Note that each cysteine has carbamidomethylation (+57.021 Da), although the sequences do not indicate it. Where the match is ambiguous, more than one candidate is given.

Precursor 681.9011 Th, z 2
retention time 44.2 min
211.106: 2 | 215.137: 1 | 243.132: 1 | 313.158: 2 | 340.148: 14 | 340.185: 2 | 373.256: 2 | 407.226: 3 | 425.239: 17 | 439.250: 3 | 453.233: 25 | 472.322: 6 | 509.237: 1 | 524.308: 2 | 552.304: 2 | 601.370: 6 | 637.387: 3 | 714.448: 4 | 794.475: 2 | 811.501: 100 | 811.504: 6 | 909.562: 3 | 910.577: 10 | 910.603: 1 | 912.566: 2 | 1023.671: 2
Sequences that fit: {"[Glu->pyro-Glu]-EVEIVPLEVVVR": "75%", "anything else": "25%"}
Matched peaks:
* 453.23 = b4
* 425.24 = a4
* 340.15 = b3
* 910.58 = y8
* 601.37 = y5
* 472.32 = y4
* 811.50 = y7
* 714.45 = y6
* 637.39 = PLEVVV internal
* 524.31 = a5
* 552.30 = b5
* 794.48 = y7-NH3
* 373.26 = y3
* 1023.67 = y9
* 340.19 = PLE internal
* 211.11 = b2

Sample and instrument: In terms of species, the sample is from Caulobacter vibrioides NA1000. Experimental condition: strain: NA1000; material: whole cells. The digestion used trypsin. Which instrument? timsTOF Pro.